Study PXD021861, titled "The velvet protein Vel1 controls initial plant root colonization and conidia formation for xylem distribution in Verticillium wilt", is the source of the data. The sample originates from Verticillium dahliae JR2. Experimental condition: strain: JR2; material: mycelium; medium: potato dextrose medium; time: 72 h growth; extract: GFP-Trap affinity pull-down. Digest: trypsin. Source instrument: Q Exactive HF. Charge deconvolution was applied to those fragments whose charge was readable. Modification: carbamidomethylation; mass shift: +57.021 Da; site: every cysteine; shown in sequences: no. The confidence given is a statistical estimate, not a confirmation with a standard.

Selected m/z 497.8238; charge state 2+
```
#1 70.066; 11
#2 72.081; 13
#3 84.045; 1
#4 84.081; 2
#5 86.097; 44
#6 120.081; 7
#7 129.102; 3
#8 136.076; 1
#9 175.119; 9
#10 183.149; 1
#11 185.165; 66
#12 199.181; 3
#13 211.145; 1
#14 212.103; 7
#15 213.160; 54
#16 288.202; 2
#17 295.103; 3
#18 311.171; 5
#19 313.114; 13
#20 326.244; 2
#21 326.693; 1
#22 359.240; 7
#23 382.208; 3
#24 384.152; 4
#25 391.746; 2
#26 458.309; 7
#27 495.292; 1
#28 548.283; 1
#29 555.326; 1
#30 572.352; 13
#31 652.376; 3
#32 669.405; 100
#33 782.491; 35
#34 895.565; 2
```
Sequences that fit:
1. VILPNVALR: 99%
Mods: none
Chemical formula: C46H83N13O11
Precursor error: -0.5 ppm
Explained intensity: 91%
Bonds covered: 8 of 8
Precursor neutral mass: 993.633 Da
Peak annotations:
* 175.119 = y1
* 288.202 = y2
* 359.240 = y3
* 458.309 = y4
* 572.352 = y5
* 669.405 = y6
* 782.491 = y7
* 391.746 = y7^2
* 895.565 = y8
* 213.160 = b2
* 326.244 = b3
* 555.326 = y5-NH3
* 652.376 = y6-NH3
* 326.693 = y6-NH3^2
* 185.165 = a2
* 183.149 = LP-CO internal
* 211.145 = LP internal
* 212.103 = PN internal
* 311.171 = PNV internal
* 382.208 = PNVA internal
* 495.292 = PNVAL internal
* 70.066 = imm(P)
* 72.081 = imm(V)
* 86.097 = imm(L/I)